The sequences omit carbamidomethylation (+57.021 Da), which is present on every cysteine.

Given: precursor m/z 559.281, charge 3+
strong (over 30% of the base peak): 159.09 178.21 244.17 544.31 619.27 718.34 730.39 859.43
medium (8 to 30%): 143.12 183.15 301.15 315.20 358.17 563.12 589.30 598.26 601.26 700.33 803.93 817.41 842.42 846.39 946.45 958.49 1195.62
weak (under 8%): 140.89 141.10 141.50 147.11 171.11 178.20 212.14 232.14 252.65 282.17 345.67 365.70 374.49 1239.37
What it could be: {"K(+114.04)DSSSVVEWTQAPK": "99%"}
Mods: a diglycine remnant of ubiquitin on K1
Elemental formula: C72H114N20O26
Calculated monoisotopic mass: 1674.8213 Da
Share of listed intensity explained: 68%
Backbone bonds with an ion: 9 of 13
Protein's organism: Homo sapiens
Precursor neutral mass: 1674.821 Da
Order not fixed by the main ion series: K1-D2, T10-Q11
Fragment annotation:
147.11	y1
159.09	W immonium
244.17	y2
301.15	int. TQA
315.20	y3
358.17	b2
365.70	y6 2+
544.31	y5
601.26	b5-H2O
619.27	b5
700.33	b6-H2O
718.34	b6
730.39	y6
817.41	b7
842.42	y7-NH3
859.43	y7
946.45	b8
958.49	y8

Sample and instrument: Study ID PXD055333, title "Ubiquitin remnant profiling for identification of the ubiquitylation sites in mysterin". Taxonomy: Homo sapiens. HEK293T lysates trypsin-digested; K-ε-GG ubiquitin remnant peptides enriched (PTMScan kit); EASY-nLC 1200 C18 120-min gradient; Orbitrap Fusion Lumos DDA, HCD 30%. Conditions of this sample: strain: HEK293T; material: cells; genotype: mysterin ATPase mutant (K2426A/K2775A) overexpression; extract: K-ε-GG ubiquitin remnant peptide enrichment. Protein digestion was performed with trypsin. Acquisition details: instrument Orbitrap Fusion Lumos, fragmentation HCD.